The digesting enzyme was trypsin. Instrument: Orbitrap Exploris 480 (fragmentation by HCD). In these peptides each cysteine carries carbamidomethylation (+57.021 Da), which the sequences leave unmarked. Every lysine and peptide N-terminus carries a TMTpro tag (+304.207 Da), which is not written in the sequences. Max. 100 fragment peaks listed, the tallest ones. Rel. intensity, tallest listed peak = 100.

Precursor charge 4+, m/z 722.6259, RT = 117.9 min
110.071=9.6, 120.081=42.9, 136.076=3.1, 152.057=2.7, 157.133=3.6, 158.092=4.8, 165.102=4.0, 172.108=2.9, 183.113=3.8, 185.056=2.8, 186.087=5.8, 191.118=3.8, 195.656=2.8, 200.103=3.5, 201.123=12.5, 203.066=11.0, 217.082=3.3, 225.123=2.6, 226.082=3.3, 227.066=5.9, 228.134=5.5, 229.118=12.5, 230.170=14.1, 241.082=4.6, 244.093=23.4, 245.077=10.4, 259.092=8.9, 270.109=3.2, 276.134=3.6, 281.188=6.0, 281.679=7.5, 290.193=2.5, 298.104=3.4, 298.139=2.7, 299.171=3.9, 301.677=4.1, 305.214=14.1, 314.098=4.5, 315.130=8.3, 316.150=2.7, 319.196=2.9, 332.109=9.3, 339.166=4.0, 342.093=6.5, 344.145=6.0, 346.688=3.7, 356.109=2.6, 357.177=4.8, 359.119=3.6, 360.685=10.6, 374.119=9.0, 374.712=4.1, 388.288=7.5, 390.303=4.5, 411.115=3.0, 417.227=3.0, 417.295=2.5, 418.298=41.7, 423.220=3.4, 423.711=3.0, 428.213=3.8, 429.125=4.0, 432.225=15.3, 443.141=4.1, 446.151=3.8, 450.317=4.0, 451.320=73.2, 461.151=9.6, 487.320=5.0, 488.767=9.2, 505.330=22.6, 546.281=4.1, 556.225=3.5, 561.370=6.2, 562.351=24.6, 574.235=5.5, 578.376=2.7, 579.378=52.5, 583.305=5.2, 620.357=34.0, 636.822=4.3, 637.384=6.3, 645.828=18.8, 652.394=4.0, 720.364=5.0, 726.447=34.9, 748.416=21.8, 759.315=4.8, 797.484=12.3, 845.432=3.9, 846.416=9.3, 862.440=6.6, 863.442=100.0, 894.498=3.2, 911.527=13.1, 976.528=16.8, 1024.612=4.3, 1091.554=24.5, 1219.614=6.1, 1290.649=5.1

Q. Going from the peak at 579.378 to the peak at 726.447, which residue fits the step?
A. The spacing of 147.069 matches phenylalanine (F), whose residue mass is 147.068.

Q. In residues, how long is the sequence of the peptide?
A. 20 residues long.

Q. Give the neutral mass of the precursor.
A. It is 2886.474 Da, since (m/z − 1.00728) × 4 gives that value.

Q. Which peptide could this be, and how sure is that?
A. LSDQDLDQALSDEELNAFQK (prob. 0.99)

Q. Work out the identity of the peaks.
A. 120.081 is imm(F); 158.092 is internal NA-28; 172.108 is internal QA-28; 183.113 is internal LS-18; 185.056 is internal SD-18; 186.087 is internal NA; 200.103 is internal QA; 201.123 is internal LS; 203.066 is internal SD; 217.082 is internal DE-28; 227.066 is internal DE-18; 228.134 is internal LN; 229.118 is internal DL; 241.082 is internal EE-18; 244.093 is internal DQ; 245.077 is internal DE; 259.092 is internal EE; 276.134 is internal FQ; 281.679 is y2-17^2; 290.193 is y2^2; 298.139 is internal LSD-18; 299.171 is internal LNA; 305.214 is tag ion; 314.098 is internal SDE-18; 315.130 is internal DQA; 316.150 is internal LSD; 332.109 is internal SDE; 344.145 is internal DLD; 356.109 is internal DEE-18; 357.177 is internal QDL; 359.119 is internal DQD; 374.119 is internal DEE; 390.303 is a1; 418.298 is b1; 428.213 is internal LDQA; 446.151 is internal SDQD; 451.320 is y1; 461.151 is internal SDEE; 487.320 is b2-18; 505.330 is b2; 561.370 is y2-18; 562.351 is y2-17; 579.378 is y2; 620.357 is b3; 726.447 is y3; 748.416 is b4; 797.484 is y4; 845.432 is b5-18; 846.416 is b5-17; 863.442 is b5; 894.498 is y5-17; 911.527 is y5; 976.528 is b6; 1024.612 is y6; 1091.554 is b7; 1219.614 is b8; 1290.649 is b9

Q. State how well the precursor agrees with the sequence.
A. The error is 0.0 ppm, given a calculated m/z of 722.6259.

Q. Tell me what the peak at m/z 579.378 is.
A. The ion at m/z 579.378 is y2, corresponding to the last 2 residues (QK), charge 1+.